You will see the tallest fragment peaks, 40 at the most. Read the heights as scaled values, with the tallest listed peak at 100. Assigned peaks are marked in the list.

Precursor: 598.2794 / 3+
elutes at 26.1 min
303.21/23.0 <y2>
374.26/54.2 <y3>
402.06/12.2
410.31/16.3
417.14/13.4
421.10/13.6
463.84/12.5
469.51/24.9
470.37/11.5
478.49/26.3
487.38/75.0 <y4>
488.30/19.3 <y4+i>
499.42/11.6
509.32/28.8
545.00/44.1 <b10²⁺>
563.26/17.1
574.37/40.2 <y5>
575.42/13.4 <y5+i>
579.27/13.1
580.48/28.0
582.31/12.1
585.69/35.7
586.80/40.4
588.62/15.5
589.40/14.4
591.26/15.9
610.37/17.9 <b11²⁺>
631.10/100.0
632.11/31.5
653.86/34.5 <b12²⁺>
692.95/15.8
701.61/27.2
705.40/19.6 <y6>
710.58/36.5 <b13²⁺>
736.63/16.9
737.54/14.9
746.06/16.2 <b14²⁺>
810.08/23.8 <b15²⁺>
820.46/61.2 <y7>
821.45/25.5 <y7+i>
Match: GNRDESTNVDMSLAQR
Confidence in the match: 90%
PTMs: none
Calculated monoisotopic mass: 1791.8170 Da
Explained intensity: 47%
Backbone bonds with an ion: 7 of 15
Taxon: Homo sapiens
Measured neutral mass: 1791.816 Da
Cleavage: one end was not made by the enzyme
Order not shown by the fragments: G1-V9

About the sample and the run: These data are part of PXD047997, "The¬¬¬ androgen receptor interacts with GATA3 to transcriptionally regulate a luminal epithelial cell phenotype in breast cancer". Sample from Homo sapiens. Sample details: material: breast cancer cell line chromatin; extract: chromatin immunoprecipitation (RIME). Digest: trypsin. Acquisition: CID on LTQ Orbitrap Velos. Fragment tolerance: 0.5 m/z.